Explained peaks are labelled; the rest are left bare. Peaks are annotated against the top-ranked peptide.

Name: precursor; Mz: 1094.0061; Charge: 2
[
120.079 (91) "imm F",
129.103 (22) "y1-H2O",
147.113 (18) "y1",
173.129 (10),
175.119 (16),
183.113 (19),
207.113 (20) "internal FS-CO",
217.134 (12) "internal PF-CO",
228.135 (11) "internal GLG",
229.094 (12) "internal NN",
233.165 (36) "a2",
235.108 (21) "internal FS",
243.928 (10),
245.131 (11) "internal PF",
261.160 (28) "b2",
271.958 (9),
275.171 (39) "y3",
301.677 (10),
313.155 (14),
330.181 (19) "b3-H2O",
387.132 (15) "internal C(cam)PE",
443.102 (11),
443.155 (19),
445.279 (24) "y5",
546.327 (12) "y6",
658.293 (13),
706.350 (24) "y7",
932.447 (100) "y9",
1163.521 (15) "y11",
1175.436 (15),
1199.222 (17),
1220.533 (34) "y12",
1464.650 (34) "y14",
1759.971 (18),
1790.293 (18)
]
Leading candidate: LFSFNNPFGAC(cam)PEC(cam)TGLGAK
Confidence in the match: 99%
Close rivals: none
PTMs: carbamidomethylation on C11 and carbamidomethylation on C14
Formula: C97H143N25O29S2
Precursor error: +2.4 ppm
Cleavages seen: 10 of 19
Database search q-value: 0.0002
Source protein: UvrABC system protein A (uvrA, A0A0B7GW84)
Location: 281-300

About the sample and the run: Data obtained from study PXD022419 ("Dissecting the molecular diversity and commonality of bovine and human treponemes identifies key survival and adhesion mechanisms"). Sample conditions: material: cell pellet. Proteolytic enzyme: trypsin. Spectrometer: Q Exactive.